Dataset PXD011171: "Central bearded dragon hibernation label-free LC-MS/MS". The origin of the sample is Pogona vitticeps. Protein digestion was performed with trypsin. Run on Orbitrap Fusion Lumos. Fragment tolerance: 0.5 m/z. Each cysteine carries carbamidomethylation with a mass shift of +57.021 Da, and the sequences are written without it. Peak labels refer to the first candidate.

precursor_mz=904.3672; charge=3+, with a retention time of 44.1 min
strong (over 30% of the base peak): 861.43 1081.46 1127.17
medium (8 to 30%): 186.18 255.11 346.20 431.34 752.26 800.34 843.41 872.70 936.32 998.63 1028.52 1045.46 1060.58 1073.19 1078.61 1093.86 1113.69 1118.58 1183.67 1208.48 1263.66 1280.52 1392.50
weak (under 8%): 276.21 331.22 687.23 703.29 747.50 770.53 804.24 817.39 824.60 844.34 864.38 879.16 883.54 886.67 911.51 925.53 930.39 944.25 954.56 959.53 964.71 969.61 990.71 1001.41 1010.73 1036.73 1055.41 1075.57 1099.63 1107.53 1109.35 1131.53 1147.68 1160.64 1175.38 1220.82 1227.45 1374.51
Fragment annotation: {"1127.17": "y19^2", "861.43": "y7", "346.20": "b3", "843.41": "y7-H2O", "1263.66": "y21^2", "1078.61": "y18^2", "998.63": "y17^2", "1183.67": "y20^2", "431.34": "y7^2 or a4", "752.26": "b13^2", "1060.58": "y9-NH3", "1208.48": "y10", "186.18": "b2", "331.22": "y2", "959.53": "y8-NH3"}
Possible identities:
#1 GQCLPCGCNNNIDMTDPASCDRR (prob. 0.90)
Cleavages seen: 8 of 22
Neutral mass: 2710.080 Da
Order not fixed by the main ion series: G1-Q2, G7-D13, M14-D16, P17-D21